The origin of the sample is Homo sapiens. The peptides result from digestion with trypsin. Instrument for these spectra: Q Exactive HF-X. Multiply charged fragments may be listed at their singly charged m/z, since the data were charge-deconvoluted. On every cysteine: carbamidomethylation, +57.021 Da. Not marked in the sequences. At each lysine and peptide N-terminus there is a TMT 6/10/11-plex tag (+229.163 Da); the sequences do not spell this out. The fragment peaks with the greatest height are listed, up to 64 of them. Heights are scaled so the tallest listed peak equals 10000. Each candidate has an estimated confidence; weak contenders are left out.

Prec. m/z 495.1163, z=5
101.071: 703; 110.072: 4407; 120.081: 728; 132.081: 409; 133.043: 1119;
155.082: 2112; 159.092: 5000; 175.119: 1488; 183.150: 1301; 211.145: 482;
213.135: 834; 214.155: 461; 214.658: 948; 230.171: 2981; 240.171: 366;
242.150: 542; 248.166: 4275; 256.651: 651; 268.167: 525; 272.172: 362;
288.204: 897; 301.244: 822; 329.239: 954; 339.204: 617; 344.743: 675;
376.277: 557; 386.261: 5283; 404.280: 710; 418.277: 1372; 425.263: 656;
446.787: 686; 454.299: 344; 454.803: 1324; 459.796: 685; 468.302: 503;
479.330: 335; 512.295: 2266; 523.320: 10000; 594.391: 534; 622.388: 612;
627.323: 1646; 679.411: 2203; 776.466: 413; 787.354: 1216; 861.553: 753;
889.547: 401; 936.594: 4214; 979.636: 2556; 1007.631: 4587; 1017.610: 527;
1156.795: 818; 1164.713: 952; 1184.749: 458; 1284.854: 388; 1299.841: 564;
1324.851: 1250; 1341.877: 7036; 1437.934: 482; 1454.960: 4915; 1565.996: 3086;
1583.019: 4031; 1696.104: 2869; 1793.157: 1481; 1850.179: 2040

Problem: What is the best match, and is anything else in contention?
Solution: VGHVGPLQIGQAVKKPR
Reliability: firm

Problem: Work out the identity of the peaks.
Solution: 101.071 imm(Q) | 110.072 imm(H) | 155.082 int(GP) | 175.119 y1 | 183.150 int(PL-CO) | 211.145 int(PL) | 214.155 int(LQ-CO) | 230.171 intact tag | 242.150 int(LQ) | 268.167 int(GPL) | 272.172 y2 | 301.244 a1 | 329.239 b1 | 339.204 int(PLQ) | 386.261 b2 | 523.320 b3 | 594.391 a4 | 622.388 b4 | 679.411 b5 | 776.466 b6 | 861.553 a7 | 889.547 b7 | 1017.610 b8 | 1156.795 y6 | 1284.854 y7 | 1324.851 y8-NH3 | 1341.877 y8 | 1437.934 y9-NH3 | 1454.960 y9 | 1565.996 y10-NH3 | 1583.019 y10 | 1696.104 y11 | 1793.157 y12 | 1850.179 y13

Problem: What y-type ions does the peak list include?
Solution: y1, y2, y6, y7, y8, y9, y10, y11, y12 and y13.

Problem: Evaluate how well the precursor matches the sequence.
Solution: Taking 495.1166 as the calculated m/z, the error equals -0.7 ppm.

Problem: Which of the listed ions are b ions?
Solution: b1, b2, b3, b4, b5, b6, b7 and b8.